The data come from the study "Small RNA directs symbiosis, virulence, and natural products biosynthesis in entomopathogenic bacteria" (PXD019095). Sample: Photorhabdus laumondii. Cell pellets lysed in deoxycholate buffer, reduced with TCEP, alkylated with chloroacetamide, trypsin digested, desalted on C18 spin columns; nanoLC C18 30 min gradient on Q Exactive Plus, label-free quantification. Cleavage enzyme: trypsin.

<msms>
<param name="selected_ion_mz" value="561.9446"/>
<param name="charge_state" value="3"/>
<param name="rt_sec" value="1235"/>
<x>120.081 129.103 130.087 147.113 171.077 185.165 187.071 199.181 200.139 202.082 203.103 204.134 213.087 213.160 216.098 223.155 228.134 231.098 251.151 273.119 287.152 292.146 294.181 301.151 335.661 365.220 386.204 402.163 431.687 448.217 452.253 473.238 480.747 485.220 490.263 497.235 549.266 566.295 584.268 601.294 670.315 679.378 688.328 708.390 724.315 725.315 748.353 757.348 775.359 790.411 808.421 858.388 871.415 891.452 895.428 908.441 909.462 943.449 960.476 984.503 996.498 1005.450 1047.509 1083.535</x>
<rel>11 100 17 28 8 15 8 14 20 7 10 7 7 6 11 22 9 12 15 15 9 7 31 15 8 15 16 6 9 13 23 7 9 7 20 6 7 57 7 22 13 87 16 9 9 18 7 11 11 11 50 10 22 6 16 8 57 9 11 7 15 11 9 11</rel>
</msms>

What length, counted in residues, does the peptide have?
Length: 16 residues.

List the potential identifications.
AKADSQSSTELNSAFK
Estimated confidence: high, 99%

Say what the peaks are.
y1 at 147.11, y2 at 294.18, y3 at 365.22, y4 at 452.25, y5 at 566.30, y6 at 679.38, y7 at 808.42, y8 at 909.46, y9 at 996.50, y10 at 1083.54, b2 at 200.14, b4 at 386.20, b5 at 473.24, b6 at 601.29, b6++ at 301.15, b7 at 688.33, b8 at 775.36, b10 at 1005.45, y1-H2O at 129.10, y1-NH3 at 130.09, y5-NH3 at 549.27, y7-H2O at 790.41, y8-H2O at 891.45, b6-NH3 at 584.27, b6-H2O++ at 292.15, b7-H2O at 670.32, b7-H2O++ at 335.66, b8-H2O at 757.35, AD internal at 187.07, NS internal at 202.08, TE-CO internal at 203.10, TE-H2O internal at 213.09, SQ internal at 216.10, LN internal at 228.13, TE internal at 231.10, NSA internal at 273.12, ADSQ internal at 402.16, immonium F at 120.08

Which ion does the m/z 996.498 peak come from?
That's y9 at m/z 996.498, in other words the last 9 residues (STELNSAFK), charge 1+.

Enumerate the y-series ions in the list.
y1, y2, y3, y4, y5, y6, y7, y8, y9 and y10.

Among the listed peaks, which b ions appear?
b2, b4, b5, b6, b7, b8 and b10.